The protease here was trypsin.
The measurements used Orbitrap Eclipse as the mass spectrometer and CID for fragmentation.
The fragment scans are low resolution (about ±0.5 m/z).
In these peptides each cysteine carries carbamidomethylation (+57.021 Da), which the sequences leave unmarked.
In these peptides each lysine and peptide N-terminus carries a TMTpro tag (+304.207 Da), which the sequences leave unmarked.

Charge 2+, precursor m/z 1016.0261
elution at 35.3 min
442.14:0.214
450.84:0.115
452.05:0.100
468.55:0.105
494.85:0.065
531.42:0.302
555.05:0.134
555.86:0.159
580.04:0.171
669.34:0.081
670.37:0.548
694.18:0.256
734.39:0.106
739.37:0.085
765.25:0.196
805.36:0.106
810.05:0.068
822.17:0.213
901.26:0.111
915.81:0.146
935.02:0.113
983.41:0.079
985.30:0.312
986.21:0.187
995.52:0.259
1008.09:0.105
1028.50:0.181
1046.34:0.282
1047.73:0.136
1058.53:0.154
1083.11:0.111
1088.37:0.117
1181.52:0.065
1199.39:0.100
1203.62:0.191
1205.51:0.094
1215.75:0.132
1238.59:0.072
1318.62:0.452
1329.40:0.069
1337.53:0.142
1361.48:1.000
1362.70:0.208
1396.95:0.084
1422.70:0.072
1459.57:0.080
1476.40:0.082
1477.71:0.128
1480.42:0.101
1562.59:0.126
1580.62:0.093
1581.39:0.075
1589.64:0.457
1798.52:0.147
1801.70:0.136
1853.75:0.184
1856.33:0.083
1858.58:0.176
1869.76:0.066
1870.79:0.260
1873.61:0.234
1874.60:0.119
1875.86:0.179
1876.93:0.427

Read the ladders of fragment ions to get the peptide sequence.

In neutral form, the 2+ precursor at m/z 1016.0261 has a mass of 2030.038 Da.

y ions read from the C-terminal end; the starting point is water plus a proton (19.018):
y2 580.04: +561.02 = a gap consistent with E + K(+304.21)
y3 694.18: +114.14 = N
y4 822.17: +127.99 = Q
y5 985.30: +163.13 = Y
y7 1203.62: +218.32 = a gap consistent with A + F, or A + M(+15.99), or M + S
y9 1361.48: +157.86 = a gap consistent with A + S, or G + T
y10 1476.40: +114.92 = D
y11 1589.64: +113.24 = L/I
Delta mass, final y ion to intact peptide (MH+): 441.40 = H with the terminal +304.21

In the b series, reading runs from the N-terminus and begins at a proton (1.007):
b1 442.14: +441.13 = H with the terminal +304.21
b2 555.05: +112.91 = L/I
b3 670.37: +115.32 = D
b(n) 1046.34: +375.97 = a stretch of undetermined residues
b(n) 1337.53: +291.19 = a gap consistent with C(+57.02) + M, or Q + Y
b(n) 1580.62: +243.09 = a gap consistent with D + Q, or E + N, or G + W, or R + S
Last b -> MH+ - H2O (whole peptide): 432.41 = K(+304.21)

The complement of y 580.04 lies 128.61 from b 1580.62: E

These singly charged ions give only part of the sequence: HLD[gap 157.86][gap 218.32]YQNEK. L = Leu or Ile.

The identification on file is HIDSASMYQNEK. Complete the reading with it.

Gap 157.86 -> SA (158.069)
Gap 218.32 -> SM (218.073)
Calculated mass 2030.039 Da; observed 2030.038 Da.

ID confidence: almost certain, 99%
What each peak is: 442.14 b1+, 555.05 b2+, 580.04 y2+, 669.34 b9++, 670.37 b3+, 694.18 y3+, 739.37 b4-H2O+, 805.36 y4-NH3+, 810.05 b5-H2O+, 822.17 y4+, 985.30 y5+, 986.21 y5+ iso1, 1046.34 b7+, 1181.52 a8+, 1203.62 y7+, 1337.53 b9+, 1361.48 y9+, 1459.57 y10-NH3+, 1476.40 y10+, 1562.59 b11-H2O+, 1580.62 b11+, 1589.64 y11+